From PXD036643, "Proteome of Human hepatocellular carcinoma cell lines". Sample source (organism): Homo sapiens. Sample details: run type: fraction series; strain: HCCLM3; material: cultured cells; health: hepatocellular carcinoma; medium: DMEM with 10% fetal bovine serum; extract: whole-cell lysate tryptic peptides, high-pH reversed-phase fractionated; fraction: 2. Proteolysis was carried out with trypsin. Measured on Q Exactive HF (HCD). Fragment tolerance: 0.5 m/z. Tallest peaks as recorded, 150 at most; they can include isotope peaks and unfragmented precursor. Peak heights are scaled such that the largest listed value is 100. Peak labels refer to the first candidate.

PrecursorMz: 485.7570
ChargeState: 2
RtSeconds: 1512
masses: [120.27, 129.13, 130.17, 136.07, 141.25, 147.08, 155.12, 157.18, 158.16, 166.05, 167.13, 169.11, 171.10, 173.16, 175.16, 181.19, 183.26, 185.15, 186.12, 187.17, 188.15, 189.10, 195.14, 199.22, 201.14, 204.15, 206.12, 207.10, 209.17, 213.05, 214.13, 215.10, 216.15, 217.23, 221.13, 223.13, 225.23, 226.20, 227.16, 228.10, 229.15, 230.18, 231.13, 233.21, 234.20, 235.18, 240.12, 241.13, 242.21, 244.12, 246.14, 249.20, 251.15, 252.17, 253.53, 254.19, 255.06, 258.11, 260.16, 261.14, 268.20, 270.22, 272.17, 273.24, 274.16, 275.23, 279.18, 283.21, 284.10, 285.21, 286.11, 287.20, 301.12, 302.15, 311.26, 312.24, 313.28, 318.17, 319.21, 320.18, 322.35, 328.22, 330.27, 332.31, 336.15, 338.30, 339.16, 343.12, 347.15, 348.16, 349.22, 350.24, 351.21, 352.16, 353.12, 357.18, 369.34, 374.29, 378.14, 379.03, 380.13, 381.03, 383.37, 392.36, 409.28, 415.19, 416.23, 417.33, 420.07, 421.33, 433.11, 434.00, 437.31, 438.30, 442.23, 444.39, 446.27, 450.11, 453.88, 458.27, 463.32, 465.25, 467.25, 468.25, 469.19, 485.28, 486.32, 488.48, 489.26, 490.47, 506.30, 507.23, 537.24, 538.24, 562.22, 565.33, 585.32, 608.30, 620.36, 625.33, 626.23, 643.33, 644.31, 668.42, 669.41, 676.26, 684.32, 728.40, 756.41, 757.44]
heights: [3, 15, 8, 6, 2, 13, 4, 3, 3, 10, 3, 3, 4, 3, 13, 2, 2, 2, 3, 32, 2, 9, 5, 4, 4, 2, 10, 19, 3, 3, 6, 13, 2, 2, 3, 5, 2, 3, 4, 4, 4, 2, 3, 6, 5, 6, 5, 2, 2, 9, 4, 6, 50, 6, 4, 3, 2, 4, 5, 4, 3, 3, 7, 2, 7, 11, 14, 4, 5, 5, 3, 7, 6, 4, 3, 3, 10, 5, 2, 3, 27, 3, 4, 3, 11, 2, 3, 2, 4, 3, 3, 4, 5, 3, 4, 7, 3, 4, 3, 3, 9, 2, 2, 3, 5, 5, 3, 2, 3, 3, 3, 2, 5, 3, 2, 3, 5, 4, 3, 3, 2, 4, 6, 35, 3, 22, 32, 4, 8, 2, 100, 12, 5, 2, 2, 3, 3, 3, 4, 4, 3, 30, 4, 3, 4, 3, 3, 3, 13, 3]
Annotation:
ion	m/z
y1 +R	175.16
y2 +A	246.14
y3 +Y	409.28
y4 +P	506.30
y5 +H	643.33
y5^2	322.35
y6 +I	756.41
b2 +DV	215.10
b3 +I	328.22
b4 +H	465.25
a2	187.17
imm. Y	136.07
y4 13C	507.23
y5 13C	644.31
y6 13C	757.44
Call: DVIHPYAR
Chance of being right: 99%
Lower-ranked matches: none in contention
PTMs: none
Chemical formula: C44H67N13O12
Backbone bonds with an ion: 6 of 7
Organism: Homo sapiens
Precursor neutral mass: 969.499 Da